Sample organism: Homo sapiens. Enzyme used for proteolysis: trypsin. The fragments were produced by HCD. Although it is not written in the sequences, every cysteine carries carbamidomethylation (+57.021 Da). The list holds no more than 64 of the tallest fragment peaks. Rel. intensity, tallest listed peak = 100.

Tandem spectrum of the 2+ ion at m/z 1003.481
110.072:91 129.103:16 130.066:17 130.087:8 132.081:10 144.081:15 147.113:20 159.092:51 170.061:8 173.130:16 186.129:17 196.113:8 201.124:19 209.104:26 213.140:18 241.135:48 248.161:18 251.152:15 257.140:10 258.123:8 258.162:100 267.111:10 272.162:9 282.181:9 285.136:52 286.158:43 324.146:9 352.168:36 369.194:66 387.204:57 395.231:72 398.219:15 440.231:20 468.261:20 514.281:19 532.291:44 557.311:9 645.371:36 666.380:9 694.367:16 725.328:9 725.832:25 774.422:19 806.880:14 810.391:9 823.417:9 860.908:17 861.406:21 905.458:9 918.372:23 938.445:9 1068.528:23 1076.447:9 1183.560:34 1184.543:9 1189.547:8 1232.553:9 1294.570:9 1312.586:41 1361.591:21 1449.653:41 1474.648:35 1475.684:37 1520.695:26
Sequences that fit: {"WVTVAHEDYMELHFTK": "99%"}
Elemental formula: C93H132N22O26S | Share of listed intensity explained: 78% | Protein: THO complex subunit 5 (THOC5, Q13769)
Fragment annotation:
147.113: y(1)
248.161: y(2)
395.231: y(3)
532.291: y(4)
645.371: y(5)
774.422: y(6)
905.458: y(7)
1068.528: y(8)
1183.560: y(9)
1312.586: y(10)
1449.653: y(11)
725.328: y(11)(2+)
1520.695: y(12)
810.391: y(13)(2+)
860.908: y(14)(2+)
286.158: b(2)
387.204: b(3)
557.311: b(5)
694.367: b(6)
823.417: b(7)
938.445: b(8)
1232.553: b(10)
1361.591: b(11)
1474.648: b(12)
129.103: y(1)-H2O
130.087: y(1)-NH3
514.281: y(4)-H2O
1294.570: y(10)-H2O
369.194: b(3)-H2O
468.261: b(4)-H2O
258.162: a(2)
666.380: a(6)
173.130: internal VT-CO
201.124: internal VT
209.104: internal AH
251.152: internal LH
257.140: internal HF-CO
267.111: internal HE
272.162: internal TVA
285.136: internal HF
398.219: internal LHF
110.072: H immonium
159.092: W immonium
861.406: y(14)(2+) isotope